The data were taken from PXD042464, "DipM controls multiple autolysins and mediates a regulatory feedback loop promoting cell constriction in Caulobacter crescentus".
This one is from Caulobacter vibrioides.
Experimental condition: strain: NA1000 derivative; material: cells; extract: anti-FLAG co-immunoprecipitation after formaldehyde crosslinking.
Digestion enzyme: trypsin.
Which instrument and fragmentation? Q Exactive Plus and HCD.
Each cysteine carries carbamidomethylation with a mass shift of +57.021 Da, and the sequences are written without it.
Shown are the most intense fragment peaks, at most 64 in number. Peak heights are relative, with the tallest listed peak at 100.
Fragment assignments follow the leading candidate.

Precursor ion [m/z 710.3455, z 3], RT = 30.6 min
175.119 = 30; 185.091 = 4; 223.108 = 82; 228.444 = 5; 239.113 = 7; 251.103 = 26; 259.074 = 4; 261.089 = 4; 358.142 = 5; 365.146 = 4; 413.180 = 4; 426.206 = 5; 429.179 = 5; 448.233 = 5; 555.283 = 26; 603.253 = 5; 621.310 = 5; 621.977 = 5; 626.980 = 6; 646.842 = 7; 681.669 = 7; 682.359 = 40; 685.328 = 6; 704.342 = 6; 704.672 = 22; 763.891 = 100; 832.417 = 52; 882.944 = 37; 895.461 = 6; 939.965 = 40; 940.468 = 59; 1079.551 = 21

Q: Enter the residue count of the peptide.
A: It contains 18 residues.

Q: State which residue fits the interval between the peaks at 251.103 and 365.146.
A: The peaks are 114.043 apart, matching asparagine (N) with residue mass 114.043.

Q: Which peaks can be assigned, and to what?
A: y1 +R at 175.119; y5 at 685.328; y7 +PL at 895.461; y7++ at 448.233; y9 +PS at 1079.551; y11++ +GR at 646.842; y12++ +A at 682.359; y13++ +Y at 763.891; y14++ +H at 832.417; y15++ +T at 882.944; y16++ +N at 939.965; y16+++ at 626.980; b2 +SY at 251.103; b3 +N at 365.146; b5 +TH at 603.253; a2 at 223.108; precursor-H2O+++ at 704.342; precursor-NH3+++ at 704.672; internal-PS at 185.091; internal-TH at 239.113; y16++ M+1 at 940.468

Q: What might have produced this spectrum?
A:
- SYNTHYAGRPSPLYFAER [0.99]